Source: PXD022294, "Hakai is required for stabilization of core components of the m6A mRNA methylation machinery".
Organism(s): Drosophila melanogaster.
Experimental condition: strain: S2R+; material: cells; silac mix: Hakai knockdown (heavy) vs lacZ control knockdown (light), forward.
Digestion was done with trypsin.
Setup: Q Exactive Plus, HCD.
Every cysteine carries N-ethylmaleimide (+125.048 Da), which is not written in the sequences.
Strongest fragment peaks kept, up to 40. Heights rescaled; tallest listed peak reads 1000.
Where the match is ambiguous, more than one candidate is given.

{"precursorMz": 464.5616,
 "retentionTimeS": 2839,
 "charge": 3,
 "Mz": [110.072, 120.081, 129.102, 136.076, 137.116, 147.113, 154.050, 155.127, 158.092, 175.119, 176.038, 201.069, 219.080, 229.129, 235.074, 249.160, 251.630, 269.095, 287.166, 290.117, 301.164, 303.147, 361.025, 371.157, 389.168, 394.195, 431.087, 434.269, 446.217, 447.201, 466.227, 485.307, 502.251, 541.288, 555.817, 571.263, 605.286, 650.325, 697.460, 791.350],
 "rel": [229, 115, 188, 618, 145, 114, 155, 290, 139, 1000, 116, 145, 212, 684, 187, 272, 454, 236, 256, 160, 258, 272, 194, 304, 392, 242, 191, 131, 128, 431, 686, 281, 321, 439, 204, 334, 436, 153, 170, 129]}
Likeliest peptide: HNHLVADPWM[Oxidation]R
Certainty: 99%
Chemical formula: C61H90N20O16S; Share of listed intensity explained: 40%; Protein match: NudC domain-containing protein 1 (HSP20, Q9VYT5); Protein positions: 59-69; Organism: Drosophila melanogaster
Labelled peaks: 110.07 imm(H) | 158.09 y1-NH3 | 175.12 y1 | 251.63 b4++ | 301.16 b5++ | 303.15 y4++ | 371.16 b3-H2O | 389.17 b3 | 394.20 b7++ | 502.25 b4 | 541.29 y4-CH4SO | 605.29 y4 | 791.35 y6